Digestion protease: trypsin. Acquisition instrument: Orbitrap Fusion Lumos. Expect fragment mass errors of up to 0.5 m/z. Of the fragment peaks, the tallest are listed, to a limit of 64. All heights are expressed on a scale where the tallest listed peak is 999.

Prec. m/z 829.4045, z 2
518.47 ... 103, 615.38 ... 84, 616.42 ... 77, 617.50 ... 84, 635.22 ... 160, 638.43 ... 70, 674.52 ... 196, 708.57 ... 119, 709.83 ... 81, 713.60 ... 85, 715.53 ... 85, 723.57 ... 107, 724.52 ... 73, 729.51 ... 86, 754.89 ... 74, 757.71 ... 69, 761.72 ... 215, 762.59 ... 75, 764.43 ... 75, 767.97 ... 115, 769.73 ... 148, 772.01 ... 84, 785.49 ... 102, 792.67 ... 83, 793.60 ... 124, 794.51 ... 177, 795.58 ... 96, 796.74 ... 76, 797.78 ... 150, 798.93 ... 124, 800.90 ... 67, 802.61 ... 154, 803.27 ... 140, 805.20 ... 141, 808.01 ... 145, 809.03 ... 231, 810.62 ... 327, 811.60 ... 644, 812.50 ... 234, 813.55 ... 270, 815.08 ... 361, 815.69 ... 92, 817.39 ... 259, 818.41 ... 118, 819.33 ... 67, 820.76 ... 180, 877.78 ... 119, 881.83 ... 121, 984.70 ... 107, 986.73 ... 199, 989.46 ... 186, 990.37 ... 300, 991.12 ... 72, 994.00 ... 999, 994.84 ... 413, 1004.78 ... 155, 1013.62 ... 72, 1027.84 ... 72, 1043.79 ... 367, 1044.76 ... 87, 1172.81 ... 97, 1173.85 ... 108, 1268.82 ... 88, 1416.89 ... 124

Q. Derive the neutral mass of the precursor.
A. 1656.794 Da [(m/z − 1.00728) × 2].

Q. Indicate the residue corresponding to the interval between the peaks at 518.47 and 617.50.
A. The distance between the peaks is 99.03, which fits the residue mass of valine (V), 99.07.

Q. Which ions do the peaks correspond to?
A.
518.47	y5
615.38	b5
617.50	y6
674.52	y7
761.72	y8
762.59	y8 M+1
769.73	b7
820.76	p-H2O++
984.70	b9
986.73	y10
1013.62	a10
1043.79	y11
1044.76	y11 M+1
1172.81	y12
1268.82	b12
1416.89	y14

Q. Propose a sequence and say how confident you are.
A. LQEDEGPQSGVQSGVK
Confidence: confident

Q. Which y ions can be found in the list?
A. y5, y6, y7, y8, y10, y11, y12 and y14.

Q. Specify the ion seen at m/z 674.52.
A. The identity of the m/z 674.52 peak is y7: the last 7 residues (GVQSGVK), charge 1+.